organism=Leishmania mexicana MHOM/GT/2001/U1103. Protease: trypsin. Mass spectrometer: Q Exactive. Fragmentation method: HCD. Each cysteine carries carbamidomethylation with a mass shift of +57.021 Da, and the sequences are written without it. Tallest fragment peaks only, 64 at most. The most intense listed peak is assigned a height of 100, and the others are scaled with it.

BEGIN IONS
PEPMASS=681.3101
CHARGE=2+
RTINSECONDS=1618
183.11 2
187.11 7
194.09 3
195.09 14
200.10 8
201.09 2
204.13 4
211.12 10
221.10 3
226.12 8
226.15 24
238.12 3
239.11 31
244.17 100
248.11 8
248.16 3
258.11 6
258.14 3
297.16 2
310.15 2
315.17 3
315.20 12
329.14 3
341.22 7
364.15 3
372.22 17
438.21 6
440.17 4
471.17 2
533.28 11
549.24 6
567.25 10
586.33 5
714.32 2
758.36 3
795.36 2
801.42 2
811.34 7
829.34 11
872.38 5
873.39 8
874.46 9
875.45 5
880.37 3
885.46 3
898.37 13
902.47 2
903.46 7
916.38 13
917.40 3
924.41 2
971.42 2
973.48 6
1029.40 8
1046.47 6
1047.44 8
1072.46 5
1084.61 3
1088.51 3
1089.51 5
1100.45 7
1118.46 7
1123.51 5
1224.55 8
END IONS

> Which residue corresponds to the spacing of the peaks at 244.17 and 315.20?
Observed difference: 71.03. Matching residue: alanine (A). Residue mass: 71.04.

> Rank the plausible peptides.
- HTAQEFDSMAPK 99%

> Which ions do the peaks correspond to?
mz,ion
244.17,y2
315.20,y3
533.28,y5
795.36,y7
924.41,y8
1123.51,y10
1224.55,y11
239.11,b2
310.15,b3
438.21,b4
567.25,b5
714.32,b6
829.34,b7
916.38,b8
1118.46,b10
226.15,y2-18
221.10,b2-18
549.24,b5-18
811.34,b7-18
898.37,b8-18
1029.40,b9-18
1100.45,b10-18
211.12,a2
200.10,AQ internal
258.11,QE internal
329.14,AQE internal

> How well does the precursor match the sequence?
Since the calculated m/z is 681.3114, the error works out to -1.8 ppm.